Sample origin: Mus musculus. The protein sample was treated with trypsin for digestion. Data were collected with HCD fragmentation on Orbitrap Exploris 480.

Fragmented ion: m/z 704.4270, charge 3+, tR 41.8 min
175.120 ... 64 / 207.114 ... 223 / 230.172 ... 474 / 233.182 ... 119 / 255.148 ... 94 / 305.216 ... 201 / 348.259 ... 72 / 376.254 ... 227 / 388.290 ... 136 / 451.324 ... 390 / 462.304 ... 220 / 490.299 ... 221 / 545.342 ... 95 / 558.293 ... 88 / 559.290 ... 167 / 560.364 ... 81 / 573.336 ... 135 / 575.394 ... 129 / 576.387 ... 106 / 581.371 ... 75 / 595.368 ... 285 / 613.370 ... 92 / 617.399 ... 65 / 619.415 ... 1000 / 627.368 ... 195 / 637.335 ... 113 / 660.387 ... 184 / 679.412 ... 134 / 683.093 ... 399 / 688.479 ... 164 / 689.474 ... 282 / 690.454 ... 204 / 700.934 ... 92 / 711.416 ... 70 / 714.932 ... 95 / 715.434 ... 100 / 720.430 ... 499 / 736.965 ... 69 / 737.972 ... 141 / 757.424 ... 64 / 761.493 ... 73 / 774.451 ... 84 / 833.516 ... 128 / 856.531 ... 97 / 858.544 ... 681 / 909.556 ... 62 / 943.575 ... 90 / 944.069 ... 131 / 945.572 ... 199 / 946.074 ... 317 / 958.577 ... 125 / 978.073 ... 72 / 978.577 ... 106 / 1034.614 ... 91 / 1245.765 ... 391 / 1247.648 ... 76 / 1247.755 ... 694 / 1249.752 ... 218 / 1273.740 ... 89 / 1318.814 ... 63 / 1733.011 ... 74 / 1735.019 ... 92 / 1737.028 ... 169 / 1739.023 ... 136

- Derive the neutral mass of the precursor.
  In daltons, 2110.259, from (m/z − 1.00728) × 3.

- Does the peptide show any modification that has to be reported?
  Yes, the peptide is modified: a TMTpro tag on the N-terminus, oxidation on M3, a TMTpro tag on K6 and a TMTpro tag on K12.

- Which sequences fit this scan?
  [TMTpro]-ANM[Oxidation]PSK[TMTpro]PAAPAK[TMTpro]
Est. probability: 0.99

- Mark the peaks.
  305.216: intact tag
348.259: a1
376.254: b1
451.324: y1
462.304: a2
490.299: b2
573.336: b3-CH4SO
617.399: int(PSK[TMTpro])
619.415: y3
627.368: b6++
637.335: b3
683.093: parent-CH4SO+++
690.454: y4
711.416: b8++
737.972: y9++
757.424: b5-CH4SO
761.493: y5
856.531: int(PSK[TMTpro]PAA)
858.544: y6

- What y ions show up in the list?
  y1, y3, y4, y5, y6 and y9.

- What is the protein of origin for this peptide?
  Cytoskeleton-associated protein 5 (Ckap5, A2AGT5), residues 1078 to 1089.

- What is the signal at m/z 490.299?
  The signal at m/z 490.299 corresponds to b2, namely the first 2 residues (AN), charge 1+.